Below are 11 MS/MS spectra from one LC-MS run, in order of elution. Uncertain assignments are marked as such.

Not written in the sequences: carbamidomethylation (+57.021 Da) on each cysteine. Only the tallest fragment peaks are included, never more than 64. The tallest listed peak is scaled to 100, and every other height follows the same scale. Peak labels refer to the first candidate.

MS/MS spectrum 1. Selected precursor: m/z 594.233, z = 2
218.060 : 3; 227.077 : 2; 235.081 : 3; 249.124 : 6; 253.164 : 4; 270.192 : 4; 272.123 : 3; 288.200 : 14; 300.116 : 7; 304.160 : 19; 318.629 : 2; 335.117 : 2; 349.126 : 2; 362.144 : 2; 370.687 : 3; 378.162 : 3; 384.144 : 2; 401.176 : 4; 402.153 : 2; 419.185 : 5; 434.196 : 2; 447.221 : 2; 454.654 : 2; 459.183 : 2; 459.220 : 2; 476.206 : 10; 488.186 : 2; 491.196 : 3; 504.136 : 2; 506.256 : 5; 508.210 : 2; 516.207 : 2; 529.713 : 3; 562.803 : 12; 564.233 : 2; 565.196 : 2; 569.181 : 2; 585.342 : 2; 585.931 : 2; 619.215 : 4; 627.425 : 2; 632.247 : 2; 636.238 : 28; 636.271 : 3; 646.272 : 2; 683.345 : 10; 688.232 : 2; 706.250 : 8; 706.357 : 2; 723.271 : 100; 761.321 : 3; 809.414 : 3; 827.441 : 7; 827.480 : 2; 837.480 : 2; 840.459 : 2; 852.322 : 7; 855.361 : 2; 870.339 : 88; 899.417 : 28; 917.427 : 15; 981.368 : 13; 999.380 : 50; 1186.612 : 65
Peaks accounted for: int. CG = 218.06 | b_3-H2O = 300.12 | y_2 = 304.16 | int. TEF = 378.16 | y_3-H2O = 401.18 | y_3 = 419.19 | y_4-NH3 = 459.18 | y_4 = 476.21 | y_5-NH3 = 619.22 | y_5 = 636.24 | y_6-NH3 = 706.25 | y_6 = 723.27 | y_7-H2O = 852.32 | y_7 = 870.34 | y_8-H2O = 981.37 | y_8 = 999.38
Interpretation: STEFSCGDER
Probability correct: 0.99
Not ruled out: none
Modifications: only the fixed ones | Theoretical neutral mass: 1186.4561 Da | Source protein: Low-density lipoprotein receptor-like isoform X1 (LOC113046673, A0A6P6JU05) | Stretches of unproven order: S1-T2, E9-R10

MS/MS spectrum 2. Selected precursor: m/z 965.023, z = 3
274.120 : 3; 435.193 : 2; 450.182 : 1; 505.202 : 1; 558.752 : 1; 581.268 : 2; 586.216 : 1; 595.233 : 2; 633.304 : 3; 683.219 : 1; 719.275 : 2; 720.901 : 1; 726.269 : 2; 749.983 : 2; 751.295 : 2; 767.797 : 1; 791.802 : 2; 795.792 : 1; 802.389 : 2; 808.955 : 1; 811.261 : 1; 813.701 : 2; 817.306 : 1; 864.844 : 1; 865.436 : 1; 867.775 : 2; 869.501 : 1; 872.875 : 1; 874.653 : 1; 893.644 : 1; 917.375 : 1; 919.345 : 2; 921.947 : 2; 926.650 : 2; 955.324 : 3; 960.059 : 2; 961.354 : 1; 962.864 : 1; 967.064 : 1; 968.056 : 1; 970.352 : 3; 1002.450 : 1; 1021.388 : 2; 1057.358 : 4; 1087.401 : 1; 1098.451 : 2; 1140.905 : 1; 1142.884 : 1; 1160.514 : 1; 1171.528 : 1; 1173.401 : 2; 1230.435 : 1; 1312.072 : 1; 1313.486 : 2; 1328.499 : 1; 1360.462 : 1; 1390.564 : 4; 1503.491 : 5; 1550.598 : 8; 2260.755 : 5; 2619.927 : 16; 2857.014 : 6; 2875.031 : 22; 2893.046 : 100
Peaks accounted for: b_2 = 274.12 | b_5 = 505.20 | y_9++ = 586.22 | y_4 = 595.23 | b_6 = 633.30 | y_5 = 726.27 | b_15-NH3++ = 795.79 | y_7 = 970.35 | y_8 = 1057.36 | b_21-H2O++ = 1140.91 | b_11 = 1160.51 | b_13 = 1390.56 | y_12 = 1503.49 | b_14 = 1550.60 | y_19 = 2260.76 | y_23 = 2619.93 | precursor = 2893.05
Interpretation: CLSSGKPCNGVDDCGDNSDEMCCQK
Probability correct: 0.90
Not ruled out: none
Modifications: only the fixed ones | Theoretical neutral mass: 2892.0547 Da | Stretches of unproven order: C1-L2, S3-G5, P7-V11, G15-D16, D19-E20, C22-K25

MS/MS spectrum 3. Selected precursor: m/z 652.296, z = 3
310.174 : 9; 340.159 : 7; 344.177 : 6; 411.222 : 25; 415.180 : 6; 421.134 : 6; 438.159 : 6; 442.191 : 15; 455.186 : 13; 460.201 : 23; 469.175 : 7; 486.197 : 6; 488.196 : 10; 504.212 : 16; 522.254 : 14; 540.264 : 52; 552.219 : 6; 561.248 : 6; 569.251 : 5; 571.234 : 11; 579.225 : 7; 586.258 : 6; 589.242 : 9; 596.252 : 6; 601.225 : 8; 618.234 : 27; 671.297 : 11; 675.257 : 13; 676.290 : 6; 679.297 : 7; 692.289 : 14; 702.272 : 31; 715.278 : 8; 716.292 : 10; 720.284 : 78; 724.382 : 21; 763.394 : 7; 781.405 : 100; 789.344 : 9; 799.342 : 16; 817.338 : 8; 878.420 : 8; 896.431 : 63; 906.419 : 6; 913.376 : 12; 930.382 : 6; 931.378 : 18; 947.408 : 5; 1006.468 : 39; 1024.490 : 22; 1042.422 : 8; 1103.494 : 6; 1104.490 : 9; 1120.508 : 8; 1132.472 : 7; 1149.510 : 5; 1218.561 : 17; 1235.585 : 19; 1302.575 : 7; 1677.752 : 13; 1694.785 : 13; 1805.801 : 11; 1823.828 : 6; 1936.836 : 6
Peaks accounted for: y_2 = 310.17 | int. PNQ = 340.16 | y_3 = 411.22 | int. PNQD = 455.19 | int. KDDT = 460.20 | b_4-H2O = 486.20 | int. EKDD = 488.20 | b_4 = 504.21 | y_4-H2O = 522.25 | y_4 = 540.26 | b_10-NH3++ = 579.23 | b_5-H2O = 601.23 | a_6 = 692.29 | b_6-H2O = 702.27 | b_6 = 720.28 | y_6 = 724.38 | y_7-H2O = 763.39 | y_7 = 781.41 | a_7 = 789.34 | b_7 = 817.34 | y_8-H2O = 878.42 | y_8 = 896.43 | b_8-H2O = 913.38 | b_8 = 931.38 | y_9 = 1024.49 | y_11-NH3 = 1218.56 | y_11 = 1235.59 | y_15-NH3 = 1677.75 | y_15 = 1694.79 | y_16-H2O = 1805.80 | y_16 = 1823.83
Interpretation: MEKDDTPNQDGAIETYK
Probability correct: 0.99
Not ruled out: none
Modifications: none | Theoretical neutral mass: 1953.8626 Da | Source protein: Complement C3-like (LOC113097363, A0A6P6PBH0) | Stretches of unproven order: K3-D4, D5-T6, A12-I13, Y16-K17

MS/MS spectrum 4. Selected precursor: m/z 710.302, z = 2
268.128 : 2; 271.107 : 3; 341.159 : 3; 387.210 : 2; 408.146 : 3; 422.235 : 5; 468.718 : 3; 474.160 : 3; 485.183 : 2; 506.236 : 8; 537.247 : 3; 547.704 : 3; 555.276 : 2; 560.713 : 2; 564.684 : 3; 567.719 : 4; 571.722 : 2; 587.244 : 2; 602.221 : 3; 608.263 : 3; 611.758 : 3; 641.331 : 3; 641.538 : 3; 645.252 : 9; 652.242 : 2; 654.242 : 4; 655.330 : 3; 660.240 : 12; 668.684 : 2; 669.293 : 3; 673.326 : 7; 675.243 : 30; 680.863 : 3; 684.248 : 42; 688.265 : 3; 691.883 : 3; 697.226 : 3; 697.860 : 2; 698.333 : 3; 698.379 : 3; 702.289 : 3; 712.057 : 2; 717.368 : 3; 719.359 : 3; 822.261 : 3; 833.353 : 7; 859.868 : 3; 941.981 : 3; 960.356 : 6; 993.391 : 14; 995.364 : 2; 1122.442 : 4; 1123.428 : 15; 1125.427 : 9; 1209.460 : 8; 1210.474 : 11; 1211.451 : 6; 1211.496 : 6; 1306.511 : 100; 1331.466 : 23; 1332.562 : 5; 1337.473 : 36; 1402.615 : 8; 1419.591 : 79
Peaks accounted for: int. PSEC = 474.16 | b_5 = 587.24 | y_10-NH3++ = 645.25 | y_5-H2O = 655.33 | y_5 = 673.33 | y_6 = 833.35 | y_7 = 993.39 | y_8 = 1122.44 | y_9 = 1209.46 | y_9 M+1 = 1210.47 | y_10 = 1306.51 | precursor = 1419.59
Interpretation: LPSECCSYTFR
Probability correct: 0.99
Not ruled out: none
Modifications: only the fixed ones | Theoretical neutral mass: 1418.5959 Da | Source protein: Lysosomal acid phosphatase (LOC113051633, A0A6P6KI97) | Stretches of unproven order: S7-R11

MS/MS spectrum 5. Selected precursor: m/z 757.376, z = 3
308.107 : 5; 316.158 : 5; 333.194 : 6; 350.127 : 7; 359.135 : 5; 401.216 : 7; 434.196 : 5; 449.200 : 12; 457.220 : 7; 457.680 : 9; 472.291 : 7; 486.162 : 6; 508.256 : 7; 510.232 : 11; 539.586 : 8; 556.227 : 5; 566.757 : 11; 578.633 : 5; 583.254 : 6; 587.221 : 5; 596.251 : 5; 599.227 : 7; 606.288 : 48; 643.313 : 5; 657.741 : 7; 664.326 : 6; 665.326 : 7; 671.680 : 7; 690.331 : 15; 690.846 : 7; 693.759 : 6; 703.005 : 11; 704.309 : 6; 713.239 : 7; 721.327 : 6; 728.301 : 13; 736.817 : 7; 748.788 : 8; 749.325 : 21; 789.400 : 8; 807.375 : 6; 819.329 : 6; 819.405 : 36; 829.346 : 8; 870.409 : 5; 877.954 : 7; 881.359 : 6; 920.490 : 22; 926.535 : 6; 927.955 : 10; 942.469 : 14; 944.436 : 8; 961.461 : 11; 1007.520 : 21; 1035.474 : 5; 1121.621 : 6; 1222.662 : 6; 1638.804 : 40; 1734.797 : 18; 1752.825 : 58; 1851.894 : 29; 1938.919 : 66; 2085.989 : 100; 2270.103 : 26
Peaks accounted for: b_4-H2O = 401.22 | int. FSVD = 449.20 | y_5 = 606.29 | y_14++ = 819.41 | y_8 = 920.49 | b_17++ = 961.46 | y_9 = 1007.52 | y_15-H2O = 1734.80 | y_15 = 1752.83 | y_16 = 1851.89 | y_17 = 1938.92 | y_18 = 2085.99 | precursor = 2270.10
Interpretation: ALFSVDCQQTISVSKPCTTK
Probability correct: 0.90
Not ruled out: none
Modifications: only the fixed ones | Theoretical neutral mass: 2269.1083 Da | Stretches of unproven order: A1-L2, C7-I11, V13-K15, P16-C17, T18-K20

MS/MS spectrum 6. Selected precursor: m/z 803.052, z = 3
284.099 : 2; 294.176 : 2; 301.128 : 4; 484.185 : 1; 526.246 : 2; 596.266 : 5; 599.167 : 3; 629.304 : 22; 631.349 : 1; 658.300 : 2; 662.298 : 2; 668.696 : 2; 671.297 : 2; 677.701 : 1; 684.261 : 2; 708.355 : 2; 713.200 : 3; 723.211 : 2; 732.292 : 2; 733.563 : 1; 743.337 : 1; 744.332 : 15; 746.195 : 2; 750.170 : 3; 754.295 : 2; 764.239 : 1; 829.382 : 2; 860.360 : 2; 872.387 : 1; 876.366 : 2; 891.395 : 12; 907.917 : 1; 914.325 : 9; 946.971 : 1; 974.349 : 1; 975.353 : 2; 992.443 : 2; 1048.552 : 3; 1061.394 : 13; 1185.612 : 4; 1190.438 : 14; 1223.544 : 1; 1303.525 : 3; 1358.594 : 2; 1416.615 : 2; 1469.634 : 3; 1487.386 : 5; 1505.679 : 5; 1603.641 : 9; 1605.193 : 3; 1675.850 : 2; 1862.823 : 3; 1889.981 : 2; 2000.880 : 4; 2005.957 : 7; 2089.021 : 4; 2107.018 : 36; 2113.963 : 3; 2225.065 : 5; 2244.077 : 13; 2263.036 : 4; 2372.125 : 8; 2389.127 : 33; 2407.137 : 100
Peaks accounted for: y_2 = 294.18 | b_2 = 301.13 | b_11-H2O++ = 671.30 | y_12++ = 708.36 | b_6 = 732.29 | b_8 = 992.44 | y_9 = 1048.55 | y_10 = 1185.61 | b_12 = 1416.62 | y_14 = 1675.85 | b_17 = 2000.88 | y_17 = 2005.96 | y_18-H2O = 2089.02 | y_18 = 2107.02 | b_18 = 2113.96 | y_19 = 2244.08 | precursor = 2407.14
Interpretation: YHTDSQFLTEHGGNLYHLFK
Probability correct: 0.99
Not ruled out: none
Modifications: none | Theoretical neutral mass: 2406.1393 Da | Stretches of unproven order: D4-Q6, F7-L8, T9-E10, G13-H17, F19-K20

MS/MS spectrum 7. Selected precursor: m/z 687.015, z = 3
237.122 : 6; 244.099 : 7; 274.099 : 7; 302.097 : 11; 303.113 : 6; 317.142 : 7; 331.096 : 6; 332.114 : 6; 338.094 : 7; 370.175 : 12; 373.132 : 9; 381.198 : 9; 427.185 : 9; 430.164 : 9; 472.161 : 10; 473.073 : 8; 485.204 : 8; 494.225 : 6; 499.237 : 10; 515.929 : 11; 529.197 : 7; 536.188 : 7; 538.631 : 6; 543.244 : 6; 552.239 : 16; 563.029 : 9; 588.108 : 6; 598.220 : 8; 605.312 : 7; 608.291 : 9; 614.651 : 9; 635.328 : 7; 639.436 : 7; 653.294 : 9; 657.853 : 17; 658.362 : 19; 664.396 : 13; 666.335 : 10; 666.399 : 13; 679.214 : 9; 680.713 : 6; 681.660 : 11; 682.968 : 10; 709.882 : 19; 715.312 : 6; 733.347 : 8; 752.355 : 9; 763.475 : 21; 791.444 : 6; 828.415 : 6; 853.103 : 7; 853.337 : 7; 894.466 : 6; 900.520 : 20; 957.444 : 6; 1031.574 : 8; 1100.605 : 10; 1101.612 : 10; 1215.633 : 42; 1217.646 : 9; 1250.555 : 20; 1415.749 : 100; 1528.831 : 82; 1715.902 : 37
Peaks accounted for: b_3 = 274.10 | int. DAD = 302.10 | int. DADA = 373.13 | y_12++ = 657.85 | y_6 = 664.40 | y_7 = 763.48 | y_8 = 900.52 | y_10 = 1100.61 | y_10 M+1 = 1101.61 | y_11 = 1215.63 | y_13 = 1415.75 | y_14 = 1528.83
Interpretation: TGDADAITVDAEHVYLAGLK
Probability correct: 0.90
Not ruled out: none
Modifications: none | Theoretical neutral mass: 2058.0269 Da | Stretches of unproven order: T1-D3, A4-A6, A11-E12, Y15-K20

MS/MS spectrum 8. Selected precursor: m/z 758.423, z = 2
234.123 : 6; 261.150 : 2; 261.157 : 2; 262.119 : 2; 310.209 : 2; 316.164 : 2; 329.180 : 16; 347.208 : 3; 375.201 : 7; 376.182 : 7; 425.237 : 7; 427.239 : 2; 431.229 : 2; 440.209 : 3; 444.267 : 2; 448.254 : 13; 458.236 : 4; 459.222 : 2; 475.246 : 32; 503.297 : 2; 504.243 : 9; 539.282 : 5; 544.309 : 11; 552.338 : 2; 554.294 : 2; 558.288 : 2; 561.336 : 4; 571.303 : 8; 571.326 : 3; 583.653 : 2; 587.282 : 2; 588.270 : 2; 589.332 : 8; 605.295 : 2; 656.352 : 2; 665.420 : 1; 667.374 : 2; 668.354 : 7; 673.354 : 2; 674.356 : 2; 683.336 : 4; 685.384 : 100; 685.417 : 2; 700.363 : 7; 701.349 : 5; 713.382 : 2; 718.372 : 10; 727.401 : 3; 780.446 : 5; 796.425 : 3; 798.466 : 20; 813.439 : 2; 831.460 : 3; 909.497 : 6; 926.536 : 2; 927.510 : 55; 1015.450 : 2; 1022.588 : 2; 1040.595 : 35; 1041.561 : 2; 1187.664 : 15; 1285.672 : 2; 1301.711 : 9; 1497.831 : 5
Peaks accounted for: int. NF-CO = 234.12 | y_2 = 261.16 | int. NF = 262.12 | int. PIV = 310.21 | b_3 = 329.18 | int. LNF = 375.20 | y_3 = 376.18 | int. PIVD = 425.24 | b_4-H2O = 458.24 | b_4-NH3 = 459.22 | y_4 = 475.25 | int. NFIE = 504.24 | int. PIVDN = 539.28 | a_5 = 561.34 | y_5-NH3 = 571.30 | b_5-H2O = 571.33 | b_5 = 589.33 | y_6-H2O = 667.37 | y_6-NH3 = 668.35 | y_6 = 685.38 | b_6-H2O = 700.36 | b_6-NH3 = 701.35 | b_6 = 718.37 | y_7-H2O = 780.45 | y_7 = 798.47 | b_7-H2O = 813.44 | b_7 = 831.46 | y_8-H2O = 909.50 | y_8 = 927.51 | y_9-H2O = 1022.59 | y_9 = 1040.60 | y_10 = 1187.66 | y_11 = 1301.71
Interpretation: TLNFIEIPIVDNK
Probability correct: 0.99
Not ruled out: none
Modifications: none | Theoretical neutral mass: 1514.8344 Da | Source protein: Vitamin K-dependent protein C (LOC113114990, A0A6P6QXG0) | Stretches of unproven order: T1-L2, P8-I9, N12-K13

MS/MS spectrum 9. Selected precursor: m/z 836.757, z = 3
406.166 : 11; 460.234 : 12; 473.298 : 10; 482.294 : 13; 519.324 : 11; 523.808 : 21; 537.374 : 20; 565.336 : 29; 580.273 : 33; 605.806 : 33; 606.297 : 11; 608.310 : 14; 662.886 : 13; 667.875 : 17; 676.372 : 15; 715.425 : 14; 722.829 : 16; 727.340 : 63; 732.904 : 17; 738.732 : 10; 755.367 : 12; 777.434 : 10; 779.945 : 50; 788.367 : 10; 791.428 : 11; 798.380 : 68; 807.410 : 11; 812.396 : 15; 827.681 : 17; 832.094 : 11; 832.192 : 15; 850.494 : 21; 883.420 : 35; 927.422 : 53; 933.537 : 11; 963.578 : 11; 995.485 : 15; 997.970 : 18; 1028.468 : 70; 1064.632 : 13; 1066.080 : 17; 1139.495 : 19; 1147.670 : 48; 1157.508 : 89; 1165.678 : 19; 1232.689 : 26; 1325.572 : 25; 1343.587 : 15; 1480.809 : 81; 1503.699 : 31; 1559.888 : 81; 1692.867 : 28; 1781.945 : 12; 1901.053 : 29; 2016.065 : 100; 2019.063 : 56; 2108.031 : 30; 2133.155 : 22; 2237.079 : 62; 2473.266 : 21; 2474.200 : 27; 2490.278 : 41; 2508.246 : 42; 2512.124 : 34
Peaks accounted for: b_9-H2O++ = 473.30 | b_9++ = 482.29 | b_10-H2O++ = 523.81 | b_5 = 537.37 | y_5 = 580.27 | b_12-NH3++ = 667.88 | b_12++ = 676.37 | y_12++ = 722.83 | y_6 = 727.34 | b_14++ = 791.43 | y_7 = 798.38 | b_8 = 850.49 | y_8 = 927.42 | b_9 = 963.58 | y_9 = 1028.47 | b_10 = 1064.63 | y_10-H2O = 1139.50 | b_11-H2O = 1147.67 | y_10 = 1157.51 | b_11 = 1165.68 | y_11-H2O = 1325.57 | y_11 = 1343.59 | b_13 = 1480.81 | b_15-H2O = 1692.87 | b_16 = 1781.95 | precursor = 2508.25
Interpretation: VPLKVPDTITTWETEAFCVSSK
Probability correct: 0.99
Not ruled out: none
Modifications: only the fixed ones | Theoretical neutral mass: 2507.2618 Da | Stretches of unproven order: V1-V5, P6-T8, C18-K22

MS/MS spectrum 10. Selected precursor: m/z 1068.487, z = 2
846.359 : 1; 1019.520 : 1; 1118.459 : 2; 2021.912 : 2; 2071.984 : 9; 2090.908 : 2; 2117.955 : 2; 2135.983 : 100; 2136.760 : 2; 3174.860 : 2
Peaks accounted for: b_9 = 1118.46 | precursor = 2135.98
Interpretation: LPM[Oxidation]WWDGSEPLWVTM[Oxidation]QK
Probability correct: 0.45
Not ruled out: LPM[Oxidation]WWDGSEPIWVTM[Oxidation]QK 0.10
The I/L forms fit the peaks equally well.

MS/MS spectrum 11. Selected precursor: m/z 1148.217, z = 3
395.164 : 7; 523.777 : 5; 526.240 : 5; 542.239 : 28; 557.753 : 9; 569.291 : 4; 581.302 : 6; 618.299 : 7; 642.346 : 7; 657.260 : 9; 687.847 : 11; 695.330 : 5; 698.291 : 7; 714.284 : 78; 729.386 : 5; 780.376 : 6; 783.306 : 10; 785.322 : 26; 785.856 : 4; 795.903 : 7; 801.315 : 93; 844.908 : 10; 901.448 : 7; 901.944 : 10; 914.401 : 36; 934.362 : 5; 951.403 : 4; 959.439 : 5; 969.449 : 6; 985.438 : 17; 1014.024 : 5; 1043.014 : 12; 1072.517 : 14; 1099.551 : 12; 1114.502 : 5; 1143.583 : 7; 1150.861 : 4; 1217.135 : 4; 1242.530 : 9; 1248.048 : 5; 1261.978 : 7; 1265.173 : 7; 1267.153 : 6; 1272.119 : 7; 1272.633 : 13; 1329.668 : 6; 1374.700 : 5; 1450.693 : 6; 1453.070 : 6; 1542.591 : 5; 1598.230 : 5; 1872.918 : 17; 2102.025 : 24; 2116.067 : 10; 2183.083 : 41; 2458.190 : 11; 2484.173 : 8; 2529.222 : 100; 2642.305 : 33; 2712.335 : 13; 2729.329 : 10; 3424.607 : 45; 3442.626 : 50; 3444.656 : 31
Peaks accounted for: y_4 = 526.24 | b_6 = 581.30 | b_7 = 695.33 | y_6 = 698.29 | y_7 = 785.32 | b_9 = 959.44 | y_9 = 969.45 | b_10 = 1072.52 | b_12 = 1272.63 | y_23 = 2484.17 | precursor = 3442.63
Interpretation: VPDTPANTYISITGEEISQTVEQAISGDFM[Oxidation]GR
Probability correct: 0.85
Not ruled out: PVDTPANTYISITGEEISQTVEQAISGDFM[Oxidation]GR 0.05
The order of two neighbouring residues is in doubt.
Modifications: oxidation on M30 | Theoretical neutral mass: 3441.6246 Da | Stretches of unproven order: V1-A6, T8-Y9, S11-I12, T13-Q23, A24-I25, G27-D28, F29-R32

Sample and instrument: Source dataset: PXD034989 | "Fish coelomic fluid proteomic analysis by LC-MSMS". Enzyme: trypsin. Mass spectrometer used: timsTOF Pro.